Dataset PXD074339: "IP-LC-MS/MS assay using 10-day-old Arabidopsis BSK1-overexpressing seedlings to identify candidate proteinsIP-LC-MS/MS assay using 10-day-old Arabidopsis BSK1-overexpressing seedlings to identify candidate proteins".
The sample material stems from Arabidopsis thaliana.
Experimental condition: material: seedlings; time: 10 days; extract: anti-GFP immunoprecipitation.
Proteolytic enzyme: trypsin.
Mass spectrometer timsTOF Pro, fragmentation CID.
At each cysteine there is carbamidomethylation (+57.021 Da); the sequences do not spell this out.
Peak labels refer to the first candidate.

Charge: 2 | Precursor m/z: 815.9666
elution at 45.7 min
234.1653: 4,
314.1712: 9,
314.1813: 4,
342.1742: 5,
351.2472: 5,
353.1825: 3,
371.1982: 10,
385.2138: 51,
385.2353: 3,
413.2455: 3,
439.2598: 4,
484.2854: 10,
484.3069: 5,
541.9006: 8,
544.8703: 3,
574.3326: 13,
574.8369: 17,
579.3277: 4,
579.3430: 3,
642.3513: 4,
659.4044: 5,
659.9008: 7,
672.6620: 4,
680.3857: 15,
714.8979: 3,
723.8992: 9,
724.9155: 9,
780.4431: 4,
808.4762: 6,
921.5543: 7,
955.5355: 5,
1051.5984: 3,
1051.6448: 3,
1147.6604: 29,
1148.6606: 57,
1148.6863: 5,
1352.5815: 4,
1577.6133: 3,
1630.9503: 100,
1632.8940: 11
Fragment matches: y5 = 579.3277; y6 +T = 680.3857; y7 +K = 808.4762; y8 +L = 921.5543; y10 +PE = 1147.6604; y10²⁺ = 574.3326; y13²⁺ +EAV = 723.8992; y14²⁺ +I = 780.4431; b3 +AIE = 314.1712; b4 +A = 385.2138; b5 +V = 484.2854; y13-H2O²⁺ = 714.8979; int. IEAV = 413.2455; int. VPEL = 439.2598; y10²⁺ isotope = 574.8369
Candidate peptides:
- AIEAVPELKTYLGAR (prob. 99%)
PTMs: none
Chemical formula: C74H123N19O22
Precursor error: +5.9 ppm
Matched intensity: 40%
Bonds covered: 9 of 14
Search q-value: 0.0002